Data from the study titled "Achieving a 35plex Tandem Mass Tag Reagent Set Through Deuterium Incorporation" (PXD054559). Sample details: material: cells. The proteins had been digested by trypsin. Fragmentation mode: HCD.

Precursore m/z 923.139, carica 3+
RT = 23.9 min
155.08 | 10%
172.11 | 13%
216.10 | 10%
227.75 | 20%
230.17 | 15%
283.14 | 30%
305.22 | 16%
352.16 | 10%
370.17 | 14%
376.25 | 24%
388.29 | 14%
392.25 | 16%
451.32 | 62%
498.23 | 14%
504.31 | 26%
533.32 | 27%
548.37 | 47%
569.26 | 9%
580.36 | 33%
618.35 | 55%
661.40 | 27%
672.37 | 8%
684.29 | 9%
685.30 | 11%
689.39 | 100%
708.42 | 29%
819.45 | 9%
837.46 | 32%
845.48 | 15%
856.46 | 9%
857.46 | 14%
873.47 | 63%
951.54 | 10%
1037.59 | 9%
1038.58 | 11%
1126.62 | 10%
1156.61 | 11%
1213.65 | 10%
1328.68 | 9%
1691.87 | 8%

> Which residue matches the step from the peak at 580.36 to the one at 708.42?
A residue mass of 128.06, that of glutamine (Q), matches the observed gap of 128.06.

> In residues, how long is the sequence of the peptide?
21 residues in total.

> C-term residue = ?
Residue: lysine (K).

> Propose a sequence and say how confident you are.
[TMTpro]-AQNAPSPGQSQADSSSLEQEK[TMTpro]
Probability: 99%

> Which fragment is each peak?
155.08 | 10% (int. PG)
172.11 | 13% (?)
216.10 | 10% (int. QS)
227.75 | 20% (?)
230.17 | 15% (?)
283.14 | 30% (int. NAP)
305.22 | 16% (cleaved tag)
352.16 | 10% (?)
370.17 | 14% (int. NAPS)
376.25 | 24% (b(1))
388.29 | 14% (?)
392.25 | 16% (?)
451.32 | 62% (y(1))
498.23 | 14% (int. PGQSQ)
504.31 | 26% (b(2))
533.32 | 27% (?)
548.37 | 47% (?)
569.26 | 9% (int. PGQSQA)
580.36 | 33% (y(2))
618.35 | 55% (b(3))
661.40 | 27% (a(4))
672.37 | 8% (b(4)-NH3)
684.29 | 9% (?)
685.30 | 11% (?)
689.39 | 100% (b(4))
708.42 | 29% (y(3))
819.45 | 9% (y(4)-H2O)
837.46 | 32% (y(4))
845.48 | 15% (a(6))
856.46 | 9% (?)
857.46 | 14% (?)
873.47 | 63% (b(6))
951.54 | 10% (?)
1037.59 | 9% (y(6))
1038.58 | 11% (y(6) M+1)
1126.62 | 10% (?)
1156.61 | 11% (?)
1213.65 | 10% (?)
1328.68 | 9% (?)
1691.87 | 8% (?)